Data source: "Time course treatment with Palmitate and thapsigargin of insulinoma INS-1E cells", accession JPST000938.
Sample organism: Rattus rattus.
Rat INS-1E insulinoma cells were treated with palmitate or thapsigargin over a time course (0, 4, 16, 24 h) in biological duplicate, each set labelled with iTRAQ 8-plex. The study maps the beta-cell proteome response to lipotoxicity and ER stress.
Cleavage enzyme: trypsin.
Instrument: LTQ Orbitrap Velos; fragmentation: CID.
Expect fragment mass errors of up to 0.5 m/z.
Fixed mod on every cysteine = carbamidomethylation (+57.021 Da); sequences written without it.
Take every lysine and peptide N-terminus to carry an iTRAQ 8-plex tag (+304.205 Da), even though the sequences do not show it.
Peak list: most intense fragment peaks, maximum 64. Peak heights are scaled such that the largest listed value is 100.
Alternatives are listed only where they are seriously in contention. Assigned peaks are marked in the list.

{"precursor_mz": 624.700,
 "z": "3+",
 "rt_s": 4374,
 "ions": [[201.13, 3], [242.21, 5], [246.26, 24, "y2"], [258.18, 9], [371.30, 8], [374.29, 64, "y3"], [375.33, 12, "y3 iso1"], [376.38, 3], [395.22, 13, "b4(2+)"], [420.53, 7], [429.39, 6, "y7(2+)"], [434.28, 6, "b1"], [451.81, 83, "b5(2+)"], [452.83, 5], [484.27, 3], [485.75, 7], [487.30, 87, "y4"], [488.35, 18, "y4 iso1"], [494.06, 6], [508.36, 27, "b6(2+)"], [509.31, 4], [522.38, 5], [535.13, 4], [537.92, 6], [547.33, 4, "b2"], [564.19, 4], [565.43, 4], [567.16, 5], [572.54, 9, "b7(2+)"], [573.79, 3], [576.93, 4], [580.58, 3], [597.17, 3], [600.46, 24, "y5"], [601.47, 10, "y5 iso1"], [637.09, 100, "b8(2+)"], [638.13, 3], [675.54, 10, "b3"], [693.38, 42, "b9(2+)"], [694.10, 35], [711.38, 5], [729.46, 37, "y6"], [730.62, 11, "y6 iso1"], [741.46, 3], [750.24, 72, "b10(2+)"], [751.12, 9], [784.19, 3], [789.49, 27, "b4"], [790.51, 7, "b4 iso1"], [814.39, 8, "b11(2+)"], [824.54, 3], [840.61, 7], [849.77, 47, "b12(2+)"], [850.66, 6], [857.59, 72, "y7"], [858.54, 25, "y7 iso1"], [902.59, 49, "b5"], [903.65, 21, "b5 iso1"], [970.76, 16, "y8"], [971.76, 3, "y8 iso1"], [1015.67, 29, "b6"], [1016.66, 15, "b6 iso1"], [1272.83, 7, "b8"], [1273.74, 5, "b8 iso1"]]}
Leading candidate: ELQNLIQELLQAR (confident)
Mods: only the fixed ones | Formula: C75[13C]7H142N23[15N]O25 | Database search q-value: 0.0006 | Neutral mass: 1871.078 Da | Residues whose order the peaks leave open: none